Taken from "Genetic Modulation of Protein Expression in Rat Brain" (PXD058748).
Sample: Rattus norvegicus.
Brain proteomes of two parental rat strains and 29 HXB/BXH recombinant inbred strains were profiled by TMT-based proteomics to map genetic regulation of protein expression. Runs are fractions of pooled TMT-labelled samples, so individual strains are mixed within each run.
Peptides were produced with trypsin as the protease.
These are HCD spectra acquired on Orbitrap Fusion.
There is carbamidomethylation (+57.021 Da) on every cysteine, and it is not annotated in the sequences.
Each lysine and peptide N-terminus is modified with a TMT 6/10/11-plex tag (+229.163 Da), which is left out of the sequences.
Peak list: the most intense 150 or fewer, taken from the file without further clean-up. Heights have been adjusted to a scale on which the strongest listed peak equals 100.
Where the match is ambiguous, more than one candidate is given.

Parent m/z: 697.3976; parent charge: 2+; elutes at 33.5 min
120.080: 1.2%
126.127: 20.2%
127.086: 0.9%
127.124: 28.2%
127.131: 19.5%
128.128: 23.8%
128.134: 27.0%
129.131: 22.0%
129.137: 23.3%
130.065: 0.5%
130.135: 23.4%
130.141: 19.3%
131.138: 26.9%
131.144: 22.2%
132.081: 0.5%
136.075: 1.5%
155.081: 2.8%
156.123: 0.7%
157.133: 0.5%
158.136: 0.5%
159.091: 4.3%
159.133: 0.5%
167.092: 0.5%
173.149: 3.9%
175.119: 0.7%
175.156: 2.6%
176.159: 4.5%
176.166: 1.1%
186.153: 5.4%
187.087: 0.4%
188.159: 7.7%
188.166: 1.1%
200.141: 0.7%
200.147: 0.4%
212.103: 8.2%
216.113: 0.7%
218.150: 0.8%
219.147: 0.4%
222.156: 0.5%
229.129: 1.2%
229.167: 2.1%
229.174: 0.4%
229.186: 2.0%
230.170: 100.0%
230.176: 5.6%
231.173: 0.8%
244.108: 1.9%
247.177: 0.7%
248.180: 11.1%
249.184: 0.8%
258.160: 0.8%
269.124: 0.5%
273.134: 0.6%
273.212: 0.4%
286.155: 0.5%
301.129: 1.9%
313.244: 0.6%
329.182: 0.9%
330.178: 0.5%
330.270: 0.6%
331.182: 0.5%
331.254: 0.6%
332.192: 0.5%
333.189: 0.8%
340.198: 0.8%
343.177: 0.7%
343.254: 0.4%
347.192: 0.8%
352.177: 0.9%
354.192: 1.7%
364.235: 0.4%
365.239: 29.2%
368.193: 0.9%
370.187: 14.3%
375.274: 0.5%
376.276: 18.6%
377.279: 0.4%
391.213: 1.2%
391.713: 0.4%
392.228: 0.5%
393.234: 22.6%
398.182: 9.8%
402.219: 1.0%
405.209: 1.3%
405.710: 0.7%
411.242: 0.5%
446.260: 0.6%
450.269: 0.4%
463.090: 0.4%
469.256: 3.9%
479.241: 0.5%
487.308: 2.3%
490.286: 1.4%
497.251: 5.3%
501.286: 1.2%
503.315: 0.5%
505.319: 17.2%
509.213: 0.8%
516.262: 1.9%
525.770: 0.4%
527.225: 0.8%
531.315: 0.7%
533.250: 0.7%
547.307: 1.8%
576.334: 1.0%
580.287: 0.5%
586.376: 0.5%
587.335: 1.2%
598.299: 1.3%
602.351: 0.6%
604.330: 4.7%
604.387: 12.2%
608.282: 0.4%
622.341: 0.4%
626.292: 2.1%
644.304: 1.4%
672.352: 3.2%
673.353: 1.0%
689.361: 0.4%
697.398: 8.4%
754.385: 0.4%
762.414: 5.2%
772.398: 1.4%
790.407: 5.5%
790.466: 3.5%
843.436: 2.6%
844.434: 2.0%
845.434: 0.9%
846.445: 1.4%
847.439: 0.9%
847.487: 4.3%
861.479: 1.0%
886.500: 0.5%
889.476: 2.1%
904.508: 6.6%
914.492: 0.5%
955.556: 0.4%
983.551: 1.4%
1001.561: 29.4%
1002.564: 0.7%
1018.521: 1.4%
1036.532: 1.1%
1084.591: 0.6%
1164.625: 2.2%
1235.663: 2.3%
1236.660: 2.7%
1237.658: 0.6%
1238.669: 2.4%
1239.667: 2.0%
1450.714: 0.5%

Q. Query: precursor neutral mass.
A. It is 1392.781 Da, since (m/z − 1.00728) × 2 gives that value.

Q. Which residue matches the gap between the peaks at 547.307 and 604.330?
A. The two peaks differ by 57.023; this matches glycine (G), residue mass 57.021.

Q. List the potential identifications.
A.
1. YPGGWVEK	99%

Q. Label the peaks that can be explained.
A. 376.276 y1, 505.319 y2, 604.387 y3, 790.466 y4, 847.487 y5, 904.508 y6, 1001.561 y7, 501.286 y7++, 393.234 b1, 490.286 b2, 547.307 b3, 604.330 b4, 790.407 b5, 889.476 b6, 1018.521 b7, 487.308 y2-H2O, 586.376 y3-H2O, 886.500 y6-H2O, 983.551 y7-H2O, 772.398 b5-H2O, 365.239 a1, 576.334 a4, 762.414 a5, 861.479 a6, 697.398 prec++, 127.086 internal PG-CO, 155.081 internal PG, 212.103 internal PGG, 216.113 internal GW-CO, 244.108 internal GW, 258.160 internal WV-CO, 286.155 internal WV, 301.129 internal GGW, 343.177 internal GWV, 398.182 internal PGGW, 497.251 internal PGGWV, 626.292 internal PGGWVE, 136.075 Imm-Y, 159.091 Imm-W, 230.170 cleaved tag, 126.127 reporter, 127.124 reporter, 127.131 reporter, 128.128 reporter, 128.134 reporter, 129.131 reporter, 129.137 reporter, 130.135 reporter, 130.141 reporter, 131.138 reporter, 131.144 reporter, 231.173 cleaved tag isotope, 377.279 y1 isotope, 1002.564 y7 isotope